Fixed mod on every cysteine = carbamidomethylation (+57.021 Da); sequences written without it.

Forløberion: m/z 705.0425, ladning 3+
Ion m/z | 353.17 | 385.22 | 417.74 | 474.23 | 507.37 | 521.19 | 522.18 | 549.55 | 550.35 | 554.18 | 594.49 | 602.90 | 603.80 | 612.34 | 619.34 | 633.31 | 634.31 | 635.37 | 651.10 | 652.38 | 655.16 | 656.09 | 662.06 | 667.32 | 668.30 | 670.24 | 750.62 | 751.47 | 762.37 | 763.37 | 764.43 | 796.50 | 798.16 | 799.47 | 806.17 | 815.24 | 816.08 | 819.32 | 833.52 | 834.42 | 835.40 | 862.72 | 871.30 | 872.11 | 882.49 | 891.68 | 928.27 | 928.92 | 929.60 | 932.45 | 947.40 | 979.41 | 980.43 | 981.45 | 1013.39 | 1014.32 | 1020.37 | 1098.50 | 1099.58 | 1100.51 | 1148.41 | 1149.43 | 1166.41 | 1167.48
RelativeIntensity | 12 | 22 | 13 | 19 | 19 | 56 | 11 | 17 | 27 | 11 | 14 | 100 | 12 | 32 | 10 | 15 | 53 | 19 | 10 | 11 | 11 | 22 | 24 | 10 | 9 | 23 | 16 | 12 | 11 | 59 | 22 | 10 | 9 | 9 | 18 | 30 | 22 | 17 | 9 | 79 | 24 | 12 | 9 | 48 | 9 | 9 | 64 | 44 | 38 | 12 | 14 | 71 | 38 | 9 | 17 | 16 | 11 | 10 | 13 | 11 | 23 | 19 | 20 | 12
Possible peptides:
#1 EQLLER(+10)EEEIAELK(+8)AER(+10) (confident, 99%)
Theoretical neutral mass: 2112.1057 Da
Precursor error: -0.0 ppm
Explained intensity: 39%
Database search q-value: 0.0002
Neutral mass: 2112.106 Da
Order not shown by the fragments: E1-Q2, E5-E9, A15-R17
Assignments:
385.22,y3
521.19,y4
634.31,y5
763.37,y6
834.42,y7
417.74,y7²⁺
947.40,y8
474.23,y8²⁺
815.24,y13²⁺
872.11,y14²⁺
928.27,y15²⁺
1166.41,b9
762.37,b6-NH3
522.18,y4 isotope
635.37,y5 isotope
764.43,y6 isotope
835.40,y7 isotope
1167.48,b9 isotope

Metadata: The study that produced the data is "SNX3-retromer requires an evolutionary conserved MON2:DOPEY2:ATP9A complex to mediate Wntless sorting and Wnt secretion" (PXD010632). organism=Homo sapiens. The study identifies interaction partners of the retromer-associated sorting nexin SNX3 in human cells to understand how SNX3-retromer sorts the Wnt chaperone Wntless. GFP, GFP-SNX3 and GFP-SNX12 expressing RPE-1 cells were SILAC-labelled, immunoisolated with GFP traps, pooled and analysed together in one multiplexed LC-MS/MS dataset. The sample: strain: RPE-1; material: cell lysate; extract: GFP nanotrap immunoprecipitation; silac channels: GFP (light), GFP-SNX3 (medium), GFP-SNX12 (heavy). The digestion used trypsin. Spectra were acquired by CID fragmentation; the instrument was LTQ Orbitrap Velos. Fragments were measured at unit resolution, so match them within 0.5 m/z.